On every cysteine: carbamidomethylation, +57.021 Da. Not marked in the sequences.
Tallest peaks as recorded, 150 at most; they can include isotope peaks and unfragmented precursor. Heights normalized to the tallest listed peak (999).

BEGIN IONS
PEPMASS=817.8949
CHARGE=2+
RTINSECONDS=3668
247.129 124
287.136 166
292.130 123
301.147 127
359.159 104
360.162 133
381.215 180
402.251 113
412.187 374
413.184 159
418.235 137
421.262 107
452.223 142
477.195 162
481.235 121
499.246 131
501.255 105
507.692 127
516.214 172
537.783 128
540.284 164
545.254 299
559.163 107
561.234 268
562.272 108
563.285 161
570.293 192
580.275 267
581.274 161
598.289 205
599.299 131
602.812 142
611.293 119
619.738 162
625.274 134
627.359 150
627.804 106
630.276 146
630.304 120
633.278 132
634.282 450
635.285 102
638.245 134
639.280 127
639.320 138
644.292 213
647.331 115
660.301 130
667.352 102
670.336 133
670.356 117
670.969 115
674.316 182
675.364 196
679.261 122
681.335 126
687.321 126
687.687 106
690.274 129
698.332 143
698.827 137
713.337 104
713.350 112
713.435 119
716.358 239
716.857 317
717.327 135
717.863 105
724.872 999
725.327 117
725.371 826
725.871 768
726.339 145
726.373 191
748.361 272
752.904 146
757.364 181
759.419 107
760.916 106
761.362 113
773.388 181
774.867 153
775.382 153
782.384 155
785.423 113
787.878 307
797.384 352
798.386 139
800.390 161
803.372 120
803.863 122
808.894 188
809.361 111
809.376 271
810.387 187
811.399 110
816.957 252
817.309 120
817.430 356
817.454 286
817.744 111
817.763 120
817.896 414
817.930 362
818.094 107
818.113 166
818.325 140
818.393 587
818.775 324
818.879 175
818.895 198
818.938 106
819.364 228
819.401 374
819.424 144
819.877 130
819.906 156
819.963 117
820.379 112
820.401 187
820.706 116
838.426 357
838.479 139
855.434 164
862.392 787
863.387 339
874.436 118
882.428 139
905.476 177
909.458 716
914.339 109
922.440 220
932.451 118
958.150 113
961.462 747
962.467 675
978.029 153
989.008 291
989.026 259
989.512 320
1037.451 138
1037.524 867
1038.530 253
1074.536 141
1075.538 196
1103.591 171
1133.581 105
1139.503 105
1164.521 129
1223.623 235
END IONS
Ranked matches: {"ADPQSVQAYICNLR": "90%"}
Chemical formula: C69H111N21O23S
Calculated mass: 1633.7882 Da
Mass error: -7.9 ppm
Share of listed intensity explained: 31%
Bond coverage: 9 of 13
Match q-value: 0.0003
Neutral mass: 1633.775 Da
Annotation: 402.251 [y3], 412.187 [b4], 501.255 [internal ICNL], 540.284 [internal PQSVQ], 545.254 [y4-NH3], 562.272 [y4], 570.293 [a6], 580.275 [b6-H2O], 581.274 [b6-H2O isotope], 598.289 [b6], 667.352 [y11-H2O²⁺], 675.364 [y5], 716.358 [y12-NH3²⁺], 716.857 [y12-NH3²⁺ isotope], 724.872 [y12²⁺], 725.371 [y12²⁺ isotope], 725.871 [y12²⁺ 2nd isotope], 726.339 [b7], 726.373 [y12²⁺ 3rd isotope], 773.388 [y13-H2O²⁺], 782.384 [y13²⁺], 797.384 [b8], 798.386 [b8 isotope], 808.894 [precursor-H2O²⁺], 809.376 [precursor-NH3²⁺], 838.426 [y6], 909.458 [y7], 1037.524 [y8], 1038.530 [y8 isotope], 1223.623 [y10]

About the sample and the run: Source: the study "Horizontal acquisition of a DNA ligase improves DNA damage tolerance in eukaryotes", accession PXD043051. Sample source (organism): Adineta vaga. Conditions of this sample: material: whole animal soluble protein extract. Digestion protease: trypsin. Analysis was carried out on timsTOF Pro.